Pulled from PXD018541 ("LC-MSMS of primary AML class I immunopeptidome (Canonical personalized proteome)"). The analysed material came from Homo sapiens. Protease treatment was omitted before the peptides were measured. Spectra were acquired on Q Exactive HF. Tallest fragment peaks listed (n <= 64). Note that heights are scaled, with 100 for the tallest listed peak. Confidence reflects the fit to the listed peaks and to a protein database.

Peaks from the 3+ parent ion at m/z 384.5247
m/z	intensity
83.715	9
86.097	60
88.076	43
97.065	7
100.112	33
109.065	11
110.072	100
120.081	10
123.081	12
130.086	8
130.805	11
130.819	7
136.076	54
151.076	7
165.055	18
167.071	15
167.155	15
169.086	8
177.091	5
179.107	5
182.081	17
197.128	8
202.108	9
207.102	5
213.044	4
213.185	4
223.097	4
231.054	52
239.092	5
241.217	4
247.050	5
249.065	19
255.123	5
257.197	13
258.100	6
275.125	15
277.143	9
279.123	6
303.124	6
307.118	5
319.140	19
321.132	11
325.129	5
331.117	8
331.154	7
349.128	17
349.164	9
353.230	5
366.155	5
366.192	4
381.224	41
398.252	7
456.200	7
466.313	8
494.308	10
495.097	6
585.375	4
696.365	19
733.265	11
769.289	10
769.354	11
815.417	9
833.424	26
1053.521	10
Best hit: (-17.03)-QLRISDHHY (0.99)
Monoisotopic mass: 1150.5520 Da; Mass error: +0.3 ppm; Bonds covered: 5 of 8; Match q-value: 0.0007; Source protein: Interleukin-1 beta (IL1B, P01584); Taxon: Homo sapiens; Neutral mass: 1150.552 Da; Order taken from the database: Q1-R3, S5-D6
Matched peaks: y1 at 182.081, y2 at 319.140, y3 at 456.200, b3 at 381.224, b4 at 494.308, b6 at 696.365, b7 at 833.424, b7-18 at 815.417, a2 at 197.128, a3 at 353.230, a4 at 466.313, int(HH) at 275.125, imm. L/I at 86.097, imm. H at 110.072, imm. Y at 136.076